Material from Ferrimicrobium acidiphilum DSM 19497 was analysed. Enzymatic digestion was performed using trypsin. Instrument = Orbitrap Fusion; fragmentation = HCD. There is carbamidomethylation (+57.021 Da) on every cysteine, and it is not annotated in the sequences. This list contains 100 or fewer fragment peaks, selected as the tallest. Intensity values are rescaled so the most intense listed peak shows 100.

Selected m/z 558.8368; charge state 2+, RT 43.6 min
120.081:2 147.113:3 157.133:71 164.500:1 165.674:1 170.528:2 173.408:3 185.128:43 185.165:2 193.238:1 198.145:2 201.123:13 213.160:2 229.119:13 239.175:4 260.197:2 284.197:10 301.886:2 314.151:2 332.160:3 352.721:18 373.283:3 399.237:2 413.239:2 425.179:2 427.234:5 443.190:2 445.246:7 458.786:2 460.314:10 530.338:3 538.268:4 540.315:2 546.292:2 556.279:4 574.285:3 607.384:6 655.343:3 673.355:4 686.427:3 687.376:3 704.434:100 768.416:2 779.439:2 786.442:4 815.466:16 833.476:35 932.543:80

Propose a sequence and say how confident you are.
AIVEPFSLLK
Confidence: 0.99
Other candidates: none found

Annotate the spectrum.
704.43 → y6
932.54 → y8
157.13 → a2
185.13 → b2
833.48 → y7
352.72 → y6++
815.47 → y7-H2O
229.12 → internal-VE
201.12 → internal-SL
284.20 → b3
460.31 → y4
445.25 → internal-PFSL
607.38 → y5
373.28 → y3
332.16 → internal-PFS
147.11 → y1
686.43 → y6-H2O
314.15 → internal-PFS-H2O
260.20 → y2
413.24 → b4
185.17 → internal-IV-CO
213.16 → internal-IV
120.08 → immonium F